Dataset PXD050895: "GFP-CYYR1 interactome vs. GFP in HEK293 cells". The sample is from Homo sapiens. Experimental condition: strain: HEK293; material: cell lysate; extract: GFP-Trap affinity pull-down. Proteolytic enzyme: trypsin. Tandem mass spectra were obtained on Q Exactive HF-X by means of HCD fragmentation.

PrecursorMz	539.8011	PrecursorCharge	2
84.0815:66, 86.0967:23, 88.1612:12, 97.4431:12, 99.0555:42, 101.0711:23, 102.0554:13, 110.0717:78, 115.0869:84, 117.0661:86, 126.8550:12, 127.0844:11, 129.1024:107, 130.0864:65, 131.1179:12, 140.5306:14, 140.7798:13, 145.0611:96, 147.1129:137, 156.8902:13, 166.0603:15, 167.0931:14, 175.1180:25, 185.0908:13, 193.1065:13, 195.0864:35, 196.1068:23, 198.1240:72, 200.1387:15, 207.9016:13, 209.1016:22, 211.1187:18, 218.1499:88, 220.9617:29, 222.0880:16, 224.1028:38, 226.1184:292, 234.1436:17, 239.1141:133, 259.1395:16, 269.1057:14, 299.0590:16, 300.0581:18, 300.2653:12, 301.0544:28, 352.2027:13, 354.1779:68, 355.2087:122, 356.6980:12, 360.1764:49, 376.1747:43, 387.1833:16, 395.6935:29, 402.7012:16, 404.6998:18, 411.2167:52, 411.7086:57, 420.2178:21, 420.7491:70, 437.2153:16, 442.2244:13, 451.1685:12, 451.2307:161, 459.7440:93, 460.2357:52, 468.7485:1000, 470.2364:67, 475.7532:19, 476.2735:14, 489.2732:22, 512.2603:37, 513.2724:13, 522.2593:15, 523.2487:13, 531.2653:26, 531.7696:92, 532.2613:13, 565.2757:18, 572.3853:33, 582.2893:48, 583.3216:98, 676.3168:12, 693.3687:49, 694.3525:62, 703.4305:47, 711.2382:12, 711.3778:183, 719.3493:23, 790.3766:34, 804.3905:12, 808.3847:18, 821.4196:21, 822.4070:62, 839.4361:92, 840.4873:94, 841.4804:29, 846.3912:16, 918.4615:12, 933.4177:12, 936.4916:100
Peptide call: THHMGVIRK
P(correct): 90%
Modified residues: none
Chemical formula: C46H79N17O11S
Share of listed intensity explained: 18%
Cleavages seen: 5 of 8
Protein: Iron-sulfur cluster assembly factor IBA57, mitochondrial (IBA57, Q5T440)
Taxon: Homo sapiens
Residues whose order the peaks leave open: G5-R8
Assigned peaks:
y1	147.1129
y5	572.3853
y6	703.4305
y7	840.4873
y7^2	420.7491
y8^2	489.2732
b2	239.1141
b3	376.1747
y1-18	129.1024
y1-17	130.0864
a2	211.1187
imm. K-17	84.0815
imm. L/I	86.0967
imm. H	110.0717